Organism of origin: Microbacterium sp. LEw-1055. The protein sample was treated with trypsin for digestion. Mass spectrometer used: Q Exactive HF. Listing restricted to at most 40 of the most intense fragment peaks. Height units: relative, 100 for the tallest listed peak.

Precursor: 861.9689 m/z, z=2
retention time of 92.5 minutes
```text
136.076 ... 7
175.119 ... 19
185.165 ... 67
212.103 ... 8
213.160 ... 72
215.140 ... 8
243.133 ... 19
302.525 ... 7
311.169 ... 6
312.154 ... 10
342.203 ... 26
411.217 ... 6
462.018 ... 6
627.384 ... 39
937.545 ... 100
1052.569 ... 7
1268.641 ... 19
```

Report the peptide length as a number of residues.
15 residues.

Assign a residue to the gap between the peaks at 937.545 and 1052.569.
The gap is 115.024, which matches aspartate (D), residue mass 115.027.

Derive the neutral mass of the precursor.
It comes to 1721.923 Da, via (m/z − 1.00728) × 2.

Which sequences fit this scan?
VLELSEDPNVPLLER
Est. probability: 0.99
Close rivals: -

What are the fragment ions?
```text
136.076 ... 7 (none)
175.119 ... 19 (y1)
185.165 ... 67 (a2)
212.103 ... 8 (int PN)
213.160 ... 72 (b2)
215.140 ... 8 (int LE-CO)
243.133 ... 19 (int LE)
302.525 ... 7 (none)
311.169 ... 6 (int PNV)
312.154 ... 10 (none)
342.203 ... 26 (b3)
411.217 ... 6 (none)
462.018 ... 6 (none)
627.384 ... 39 (y5)
937.545 ... 100 (y8)
1052.569 ... 7 (y9)
1268.641 ... 19 (y11)
```

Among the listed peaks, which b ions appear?
b2 and b3.

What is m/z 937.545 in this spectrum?
At m/z 937.545: y8, corresponding to the last 8 residues (PNVPLLER), charge 1+.

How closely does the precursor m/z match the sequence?
The computed m/z is 861.9673; the error is therefore +1.9 ppm.